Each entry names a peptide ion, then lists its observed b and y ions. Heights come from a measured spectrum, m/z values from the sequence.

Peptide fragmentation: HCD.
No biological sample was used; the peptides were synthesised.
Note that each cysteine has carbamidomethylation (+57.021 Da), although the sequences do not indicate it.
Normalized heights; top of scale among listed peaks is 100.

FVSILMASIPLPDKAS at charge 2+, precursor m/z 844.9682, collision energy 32
247.1441 36 b_2
305.1819 13 y_3
334.1761 27 b_3
420.2089 2 y_4
447.2602 13 b_4
517.2617 100 y_5
630.3457 5 y_6
691.3848 3 b_6
727.3985 98 y_7
762.4219 2 b_7
840.4825 13 y_8
927.5146 15 y_9
998.5517 23 y_10
1129.5922 30 y_11
1242.6763 24 y_12
1355.7603 2 y_13
1442.7924 16 y_14

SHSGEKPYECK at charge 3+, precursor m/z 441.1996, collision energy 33
147.1128 15 y_1
225.0982 100 b_2
307.1435 57 y_2
312.1302 15 b_3
348.6547 48 y_5++
362.1747 5 b_7++
369.1517 7 b_4
412.7022 6 y_6++
436.1860 16 y_3
443.7063 2 b_8++
498.1943 14 b_5
505.7342 7 y_8++
508.2276 3 b_9++
549.2502 39 y_9++
599.2494 36 y_4
626.2892 5 b_6
696.3021 70 y_5
824.3971 5 y_6

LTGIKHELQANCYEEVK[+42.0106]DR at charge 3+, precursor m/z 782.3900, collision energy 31
175.1190 19 y_1
215.1390 18 b_2
272.1605 7 b_3
290.1459 5 y_2
460.2514 30 y_3
510.7955 18 b_9++
546.3140 14 b_10++
559.3198 30 y_4
603.3355 6 b_11++
683.3508 7 b_12++
688.3624 52 y_5
817.4050 100 y_6
892.5251 16 b_8
980.4683 70 y_7
1020.5837 14 b_9
1066.0155 16 y_17++
1091.6207 5 b_10
1140.4990 43 y_8
1254.5419 25 y_9
1325.5791 19 y_10

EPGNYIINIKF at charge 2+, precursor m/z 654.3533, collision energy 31
166.0863 13 y_1
227.1026 3 b_2
294.1812 100 y_2
398.1670 2 b_4
407.2653 21 y_3
521.3082 52 y_4
589.8320 16 y_10++
634.3923 71 y_5
674.3144 5 b_6
747.4763 41 y_6
787.3985 3 b_7
901.4414 5 b_8
910.5397 24 y_7
1014.5255 3 b_9
1024.5826 3 y_8
1081.6040 10 y_9

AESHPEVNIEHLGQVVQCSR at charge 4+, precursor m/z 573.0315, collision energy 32
175.1190 5 y_1
201.0870 4 b_2
262.1510 6 y_2
275.6237 4 y_4++
325.1580 4 y_5++
422.1816 26 y_3
425.1779 13 b_4
432.6960 1 b_8++
514.5829 1 b_14+++
550.2402 100 y_4
592.3036 2 y_10++
622.2888 15 b_11++
649.3086 22 y_5
651.2733 4 b_6
678.8307 11 b_12++
697.0129 1 y_18+++
707.3415 16 b_13++
713.3670 1 y_12++
748.3770 3 y_6
750.3417 3 b_7
770.3884 1 y_13++
771.3708 74 b_14++
820.9050 30 b_15++
864.3846 3 b_8
870.4392 2 b_16++
932.9703 3 y_16++
933.4571 7 y_8
934.4685 2 b_17++
977.4687 1 b_9
1106.5112 4 b_10
1243.5702 1 b_11

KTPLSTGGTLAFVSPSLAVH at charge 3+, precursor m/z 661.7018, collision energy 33
156.0768 100 y_1
230.1499 5 b_2
255.1452 24 y_2
312.1792 29 y_6++
326.1823 17 y_3
355.6952 10 y_7++
422.2322 4 b_9++
439.2664 8 y_4
440.2867 8 b_4
478.7742 5 b_10++
514.2928 8 b_11++
526.2984 14 y_5
527.3188 10 b_5
587.8270 3 b_12++
623.3511 49 y_6
628.3665 2 b_6
637.3611 1 b_13++
685.3879 2 b_7
710.3832 62 y_7
742.4094 3 b_8
772.4094 2 y_16++
772.9196 3 b_16++
809.4516 21 y_8
843.4570 23 b_9
914.5144 4 b_19++
928.0016 2 y_19++
956.5411 23 b_10
1027.5782 31 b_11
1140.6411 1 y_11
1174.6466 12 b_12
1273.7151 2 b_13

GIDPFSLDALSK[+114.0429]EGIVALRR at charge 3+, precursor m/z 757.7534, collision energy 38
171.1128 23 b_2
175.1190 24 y_1
286.1397 10 b_3
383.1925 2 b_4
392.7612 3 y_7++
515.3412 3 y_4
578.3515 5 y_9++
621.8675 15 y_10++
678.4095 12 y_11++
713.9281 86 y_12++
771.4415 52 y_13++
784.5152 9 y_7
827.9836 37 y_14++
871.4996 100 y_15++
913.5578 4 y_8
945.0338 54 y_16++
993.5602 72 y_17++
1051.0736 7 y_18++
1242.7277 4 y_10

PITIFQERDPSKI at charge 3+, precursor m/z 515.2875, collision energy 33
132.1019 45 y_1
211.1441 63 b_2
260.1969 34 y_2
312.1918 37 b_3
347.2289 9 y_3
358.2085 1 y_6++
425.2758 8 b_4
444.2816 70 y_4
486.7591 3 y_8++
550.7904 16 b_9++
559.3086 6 y_5
560.2933 35 y_9++
572.3442 3 b_5
599.3168 2 b_10++
616.8353 19 y_10++
642.8328 6 b_11++
667.3591 100 y_11++
706.8802 7 b_12++
715.4097 13 y_6
723.9012 22 y_12++
844.4523 9 y_7
972.5109 16 y_8
1100.5735 4 b_9
1119.5793 38 y_9
1232.6633 3 y_10
1333.7111 2 y_11

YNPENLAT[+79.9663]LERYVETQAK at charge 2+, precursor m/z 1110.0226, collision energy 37
147.1128 32 y_1
218.1499 71 y_2
278.1135 100 b_2
447.2562 70 y_4
504.2089 14 b_4
576.2988 44 y_5
731.3359 29 b_6
838.4305 23 y_7
994.5316 35 y_8
1123.5742 37 y_9
1236.6583 52 y_10

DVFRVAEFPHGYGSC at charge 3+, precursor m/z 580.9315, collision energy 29
179.0485 100 y_1
215.1026 7 b_2
266.0805 14 y_2
323.1020 2 y_3
409.2138 2 b_7++
482.7480 2 b_8++
518.2722 3 b_4
531.2744 2 b_9++
543.1868 1 y_5
599.8038 19 b_10++
617.3406 4 b_5
628.3146 29 b_11++
680.2457 2 y_6
688.3777 5 b_6
709.8462 16 b_12++
738.3569 44 b_13++
763.8459 17 y_13++
777.2985 8 y_7
781.8730 35 b_14++
817.4203 21 b_7
924.3669 2 y_8
964.4887 18 b_8
1061.5415 1 b_9
1198.6003 1 b_10

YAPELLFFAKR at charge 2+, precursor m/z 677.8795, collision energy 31
175.1190 4 y_1
235.1077 8 b_2
374.2510 3 y_3
447.7816 5 y_7++
512.3029 2 y_8++
521.3195 7 y_4
560.8293 100 y_9++
574.2871 2 b_5
596.3478 6 y_10++
668.3879 17 y_5
781.4719 14 y_6
894.5560 14 y_7
1023.5986 6 y_8
1120.6514 16 y_9

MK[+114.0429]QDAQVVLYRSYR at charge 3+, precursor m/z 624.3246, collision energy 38
175.1190 16 y_1
338.1823 2 y_2
374.1856 5 b_2
425.2143 6 y_3
429.2350 3 y_6++
478.7693 5 y_7++
502.2442 4 b_3
528.3035 8 y_8++
564.2975 4 b_9++
581.3154 3 y_4
592.3328 10 y_9++
627.8513 75 y_10++
685.3647 61 y_11++
749.3940 100 y_12++
857.4628 5 y_6
870.4630 15 y_13++
956.5312 3 y_7
1055.5996 2 y_8

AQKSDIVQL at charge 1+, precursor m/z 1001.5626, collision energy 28
200.1030 20 b_2
260.1605 11 y_2
328.1979 10 b_3
415.2299 24 b_4
530.2569 56 b_5
643.3409 87 b_6
742.4094 100 b_7
802.4669 33 y_7
870.4680 62 b_8

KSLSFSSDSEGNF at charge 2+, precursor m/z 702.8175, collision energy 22
166.0863 54 y_1
280.1292 33 y_2
329.2183 26 b_3
337.1506 37 y_3
416.2504 18 b_4
466.1932 11 y_4
534.7458 20 b_10++
553.2253 9 y_5
620.2780 76 b_12++
650.3508 33 b_6
737.3828 26 b_7
755.2842 10 y_7
842.3163 22 y_8
852.4098 33 b_8
939.4418 31 b_9
989.3847 12 y_9
1068.4844 100 b_10
1076.4167 15 y_10
1125.5059 72 b_11
1239.5488 49 b_12